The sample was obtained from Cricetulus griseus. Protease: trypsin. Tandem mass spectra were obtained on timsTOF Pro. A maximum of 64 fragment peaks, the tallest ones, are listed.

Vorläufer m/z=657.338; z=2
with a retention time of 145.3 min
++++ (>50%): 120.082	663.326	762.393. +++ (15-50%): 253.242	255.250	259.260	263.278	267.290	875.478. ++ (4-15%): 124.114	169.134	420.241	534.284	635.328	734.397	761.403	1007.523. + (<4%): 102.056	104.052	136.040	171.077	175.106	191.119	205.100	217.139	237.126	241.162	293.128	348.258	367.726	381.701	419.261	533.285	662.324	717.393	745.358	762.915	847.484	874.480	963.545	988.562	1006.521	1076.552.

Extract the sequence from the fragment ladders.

With m/z 657.338 and charge 2+, the precursor has a neutral mass of 1312.661 Da.

b series read N-terminus first; origin at a proton (1.007):
b1 420.241: +419.234 = D with the terminal +304.21
b2 534.284: +114.043 = N
b3 663.326: +129.042 = E
b4 762.393: +99.067 = V
b5 875.478: +113.085 = L/I
b6 1006.521: +131.043 = M
How far from the last b ion to MH+ minus water? 289.14 = a gap (residues unknown)

Reading, N- to C-terminus: [+304.2071]-DNEVLM[289.14 Da] (unresolved stretches are given as masses). L is written for L/I.

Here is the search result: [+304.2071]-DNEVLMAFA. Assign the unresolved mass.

AFA weighs 289.143, for the gap of 289.14.
Total: 1312.666 Da calculated, 1312.661 Da from the precursor.

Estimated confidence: firm
Fragment assignments: immonium E (102.056) | immonium M (104.052) | immonium F (120.082) | y2+ (237.126) | b1+ (420.241) | b2+ (534.284) | a3+ (635.328) | b3+ (663.326) | a4+ (734.397) | b4+ (762.393) | a5+ (847.484) | b5+ (875.478) | b6+ (1006.521)